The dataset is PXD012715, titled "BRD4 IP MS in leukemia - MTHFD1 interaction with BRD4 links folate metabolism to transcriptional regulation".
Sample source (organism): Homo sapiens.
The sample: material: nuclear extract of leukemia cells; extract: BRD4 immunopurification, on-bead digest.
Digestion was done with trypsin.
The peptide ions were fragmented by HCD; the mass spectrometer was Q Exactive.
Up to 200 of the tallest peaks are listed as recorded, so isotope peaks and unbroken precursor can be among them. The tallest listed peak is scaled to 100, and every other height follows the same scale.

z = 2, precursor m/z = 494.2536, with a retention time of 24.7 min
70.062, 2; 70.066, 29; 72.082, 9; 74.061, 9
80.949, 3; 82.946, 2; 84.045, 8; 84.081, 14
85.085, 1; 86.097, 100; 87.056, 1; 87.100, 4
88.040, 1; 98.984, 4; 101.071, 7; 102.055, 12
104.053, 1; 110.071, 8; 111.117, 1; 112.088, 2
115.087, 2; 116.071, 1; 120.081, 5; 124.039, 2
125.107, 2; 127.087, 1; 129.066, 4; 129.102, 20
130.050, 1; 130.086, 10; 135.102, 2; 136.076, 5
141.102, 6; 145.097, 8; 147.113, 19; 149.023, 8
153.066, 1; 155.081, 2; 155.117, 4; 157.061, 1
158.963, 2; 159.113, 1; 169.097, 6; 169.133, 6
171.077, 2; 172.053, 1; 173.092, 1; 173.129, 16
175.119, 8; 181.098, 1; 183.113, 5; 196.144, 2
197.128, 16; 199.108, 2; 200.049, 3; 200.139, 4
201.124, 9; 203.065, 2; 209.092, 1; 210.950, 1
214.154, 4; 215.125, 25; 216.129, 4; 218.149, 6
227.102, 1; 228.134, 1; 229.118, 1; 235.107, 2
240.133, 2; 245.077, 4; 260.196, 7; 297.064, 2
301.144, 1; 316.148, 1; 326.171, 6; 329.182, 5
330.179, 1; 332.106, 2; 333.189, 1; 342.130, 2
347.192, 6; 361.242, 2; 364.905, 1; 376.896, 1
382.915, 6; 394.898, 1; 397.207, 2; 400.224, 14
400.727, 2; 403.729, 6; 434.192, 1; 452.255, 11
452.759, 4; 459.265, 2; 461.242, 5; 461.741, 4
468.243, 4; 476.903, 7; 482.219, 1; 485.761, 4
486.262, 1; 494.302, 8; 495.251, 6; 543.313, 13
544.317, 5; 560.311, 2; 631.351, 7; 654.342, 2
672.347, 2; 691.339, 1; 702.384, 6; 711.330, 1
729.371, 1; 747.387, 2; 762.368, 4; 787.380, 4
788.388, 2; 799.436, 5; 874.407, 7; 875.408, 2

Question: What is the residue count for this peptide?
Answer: The peptide is 9 residues long.

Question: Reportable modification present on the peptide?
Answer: No modifications to list.

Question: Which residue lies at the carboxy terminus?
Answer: Lysine (K)

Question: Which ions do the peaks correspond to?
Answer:
y1+ +K 147.113
y2+ +A 218.149
y3+ +E 347.192
y5+ +PV 543.313
y6+ +E 672.347
y7+ +D 787.380
y8+ +S 874.407
b2+ +LS 201.124
b3+ +D 316.148
y1-H2O+ 129.102
y1-NH3+ 130.086
y2-H2O+ 200.139
y3-H2O+ 329.182
y6-H2O+ 654.342
b2-H2O+ 183.113
a2+ 173.129
int. PV-CO 169.133
int. PV 197.128
int. EP-CO 199.108
int. SD 203.065
int. EP-H2O 209.092
int. EP 227.102
int. VE 229.118
int. DE 245.077
int. EPV 326.171
int. SDE 332.106
int. DEP 342.130
int. PVEA 397.207
immonium P 70.066
immonium V 72.082
immonium E-H2O 84.045
immonium K-NH3 84.081
immonium L/I 86.097
immonium D 88.040
immonium E 102.055
immonium K-NH3 isotope 85.085
immonium L/I isotope 87.100
y5+ isotope 544.317
y7+ isotope 788.388
y8+ isotope 875.408

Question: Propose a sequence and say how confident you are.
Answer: LSDEPVEAK - near certain, 99%

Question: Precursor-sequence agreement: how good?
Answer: Since the calculated m/z is 494.2533, the error works out to +0.6 ppm.

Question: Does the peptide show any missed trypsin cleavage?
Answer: No missed sites.

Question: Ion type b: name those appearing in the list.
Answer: b2 and b3.